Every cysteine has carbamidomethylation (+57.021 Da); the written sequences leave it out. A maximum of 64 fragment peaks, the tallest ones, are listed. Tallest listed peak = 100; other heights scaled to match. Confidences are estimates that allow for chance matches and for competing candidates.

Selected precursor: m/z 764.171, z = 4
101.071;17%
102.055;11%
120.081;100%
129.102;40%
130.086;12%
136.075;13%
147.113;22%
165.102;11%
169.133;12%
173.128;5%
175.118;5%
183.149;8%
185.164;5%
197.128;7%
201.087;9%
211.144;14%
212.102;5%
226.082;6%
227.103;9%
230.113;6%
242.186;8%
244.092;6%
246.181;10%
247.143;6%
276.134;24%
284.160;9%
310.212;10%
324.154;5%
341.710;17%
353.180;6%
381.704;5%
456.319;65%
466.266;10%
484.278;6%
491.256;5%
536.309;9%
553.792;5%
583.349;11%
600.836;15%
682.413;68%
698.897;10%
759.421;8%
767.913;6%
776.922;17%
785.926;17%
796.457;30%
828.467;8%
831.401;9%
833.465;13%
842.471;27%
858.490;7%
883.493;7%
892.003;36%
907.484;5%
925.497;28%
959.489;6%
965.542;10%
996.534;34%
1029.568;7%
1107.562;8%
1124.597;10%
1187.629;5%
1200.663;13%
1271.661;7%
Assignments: y1 (147.113); y2 (246.181); y4 (456.319); y6 (682.413); y6^2 (341.710); y7 (796.457); y8 (925.497); y9 (996.534); y10 (1124.597); y11 (1271.661); b2 (242.186); b10 (1200.663); b10^2 (600.836); b12^2 (698.897); b12^3 (466.266); b14^2 (785.926); b15^2 (842.471); b16^2 (892.003); b17^2 (965.542); b18^2 (1029.568); y1-H2O (129.102); y1-NH3 (130.086); y8-H2O (907.484); y10-NH3 (1107.562); y10-H2O^2 (553.792); b14-H2O^2 (776.922); b15-H2O^2 (833.465); b16-NH3^2 (883.493); int(PV-CO) (169.133); int(PL-CO) (183.149); int(PV) (197.128); int(AE) (201.087); int(PL) (211.144); int(NP) (212.102); int(EN-H2O) (226.082); int(PE) (227.103); int(TQ) (230.113); int(EN) (244.092); int(VF) (247.143); int(FQ) (276.134); int(PVS) (284.160); int(PLV) (310.212); int(PEP) (324.154); int(PVSSI) (484.278); int(PEPLV) (536.309); int(PVSSIV) (583.349); imm. Q (101.071); imm. E (102.055); imm. F (120.081)
Suggested sequence: IKKPLDFETQPVSSIVFQAENPEPLVK (prob. 0.99)
Modified residues: none
Molecular formula: C141H225N33O42
Theoretical neutral mass: 3052.6485 Da
Matched intensity: 89%
Backbone bonds with an ion: 14 of 26
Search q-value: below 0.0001
Taxon: Mus musculus
Order not fixed by the main ion series: I1-K2, K3-Q10, P11-V12, P22-E23, P24-L25

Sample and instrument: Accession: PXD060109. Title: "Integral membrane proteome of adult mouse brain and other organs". Organism of origin: Mus musculus. The peptides result from digestion with trypsin.